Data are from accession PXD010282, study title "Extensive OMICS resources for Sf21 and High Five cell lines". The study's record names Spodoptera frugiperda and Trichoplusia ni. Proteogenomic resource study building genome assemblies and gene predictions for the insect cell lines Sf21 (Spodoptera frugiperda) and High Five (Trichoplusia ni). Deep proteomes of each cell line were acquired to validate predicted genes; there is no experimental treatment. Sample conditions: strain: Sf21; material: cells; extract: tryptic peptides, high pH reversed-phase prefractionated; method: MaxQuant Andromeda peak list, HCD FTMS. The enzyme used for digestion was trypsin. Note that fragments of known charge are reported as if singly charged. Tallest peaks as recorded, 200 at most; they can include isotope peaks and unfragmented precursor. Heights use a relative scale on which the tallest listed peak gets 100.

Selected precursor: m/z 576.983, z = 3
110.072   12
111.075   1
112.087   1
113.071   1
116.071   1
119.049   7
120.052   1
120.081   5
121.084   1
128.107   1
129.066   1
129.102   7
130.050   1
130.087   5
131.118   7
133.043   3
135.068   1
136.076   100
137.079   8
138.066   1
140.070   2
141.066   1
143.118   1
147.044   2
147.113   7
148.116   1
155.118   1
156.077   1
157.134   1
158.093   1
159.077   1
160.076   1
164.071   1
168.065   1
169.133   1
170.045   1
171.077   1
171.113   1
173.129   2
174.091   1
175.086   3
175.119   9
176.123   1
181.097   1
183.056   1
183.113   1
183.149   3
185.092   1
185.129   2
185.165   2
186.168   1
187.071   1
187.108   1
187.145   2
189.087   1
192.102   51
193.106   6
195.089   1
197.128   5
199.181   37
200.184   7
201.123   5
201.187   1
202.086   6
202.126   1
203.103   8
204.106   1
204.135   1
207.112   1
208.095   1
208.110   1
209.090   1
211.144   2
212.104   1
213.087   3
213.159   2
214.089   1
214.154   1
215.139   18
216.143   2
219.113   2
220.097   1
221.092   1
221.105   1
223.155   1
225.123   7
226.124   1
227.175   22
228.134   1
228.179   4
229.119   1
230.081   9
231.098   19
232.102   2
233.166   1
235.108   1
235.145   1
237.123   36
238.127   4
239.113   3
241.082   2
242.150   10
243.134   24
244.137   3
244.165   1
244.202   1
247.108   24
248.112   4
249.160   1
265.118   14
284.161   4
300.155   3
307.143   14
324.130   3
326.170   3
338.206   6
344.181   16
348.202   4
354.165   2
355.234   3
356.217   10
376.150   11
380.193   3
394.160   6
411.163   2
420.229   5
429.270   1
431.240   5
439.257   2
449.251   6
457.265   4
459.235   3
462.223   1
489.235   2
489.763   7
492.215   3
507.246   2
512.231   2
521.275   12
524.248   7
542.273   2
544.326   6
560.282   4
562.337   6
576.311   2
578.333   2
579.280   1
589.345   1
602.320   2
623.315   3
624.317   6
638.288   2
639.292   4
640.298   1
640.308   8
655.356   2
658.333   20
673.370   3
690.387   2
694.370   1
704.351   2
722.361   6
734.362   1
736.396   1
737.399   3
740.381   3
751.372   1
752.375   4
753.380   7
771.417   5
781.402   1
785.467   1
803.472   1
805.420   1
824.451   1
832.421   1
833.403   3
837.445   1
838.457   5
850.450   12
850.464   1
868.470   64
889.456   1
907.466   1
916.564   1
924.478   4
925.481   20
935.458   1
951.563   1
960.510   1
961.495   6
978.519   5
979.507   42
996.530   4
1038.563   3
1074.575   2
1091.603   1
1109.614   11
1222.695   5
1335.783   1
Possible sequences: {"YTELLIQPLHTLC[Carbamidomethyl]K": "99%"}
Mods: carbamidomethylation on C13; Elemental formula: C79H129N19O22S; Intensity explained: 67%; Backbone bonds with an ion: 12 of 13; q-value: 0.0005; Observed mass: 1727.927 Da
Fragment assignments: 110.072 [immonium H]; 111.075 [immonium H iso1]; 129.102 [y1-H2O]; 130.087 [y1-NH3]; 133.043 [immonium C(cam)]; 136.076 [immonium Y]; 137.079 [immonium Y iso1]; 147.113 [y1]; 148.116 [y1 iso1]; 183.149 [internal-PL-CO]; 187.145 [internal-TL-CO]; 197.128 [internal-TL-H2O]; 199.181 [internal-LL-CO]; 200.184 [internal-LL-CO iso1]; 201.187 [internal-LL-CO iso2]; 203.103 [internal-TE-CO]; 204.106 [internal-TE-CO iso1]; 211.144 [internal-PL]; 213.087 [internal-TE-H2O]; 214.089 [internal-TE-H2O iso1]; 214.154 [internal-IQ-CO]; 215.139 [internal-TL]; 216.143 [internal-TL iso1]; 221.105 [internal-HT-H2O]; 225.123 [internal-EL-H2O]; 227.175 [internal-LL]; 228.179 [internal-LL iso1]; 231.098 [internal-TE]; 232.102 [internal-TE iso1]; 237.123 [a2]; 238.127 [a2 iso1]; 239.113 [internal-HT]; 242.150 [internal-IQ]; 243.134 [internal-EL]; 244.137 [internal-EL iso1]; 247.108 [b2-H2O]; 248.112 [b2-H2O iso1]; 265.118 [b2]; 307.143 [y2]; 326.170 [internal-TEL-H2O]; 338.206 [internal-ELL-H2O]; 344.181 [internal-TEL]; 348.202 [internal-PLH]; 355.234 [internal-LIQ]; 356.217 [internal-ELL]; 376.150 [b3-H2O]; 394.160 [b3]; 420.229 [y3]; 449.251 [internal-PLHT]; 457.265 [internal-TELL]; 489.235 [b4-H2O]; 489.763 [y8-H2O²⁺]; 507.246 [b4]; 512.231 [internal-HTLC[Carbamidomethyl]]; 521.275 [y4]; 562.337 [internal-PLHTL]; 602.320 [b5-H2O]; 655.356 [b11²⁺]; 658.333 [y5]; 722.361 [internal-PLHTLC[Carbamidomethyl]]; 771.417 [y6]; 850.464 [y7-H2O]; 868.470 [y7]; 978.519 [y8-H2O]; 979.507 [y8-NH3]; 996.530 [y8]; 1091.603 [y9-H2O]; 1109.614 [y9]; 1222.695 [y10]; 1335.783 [y11]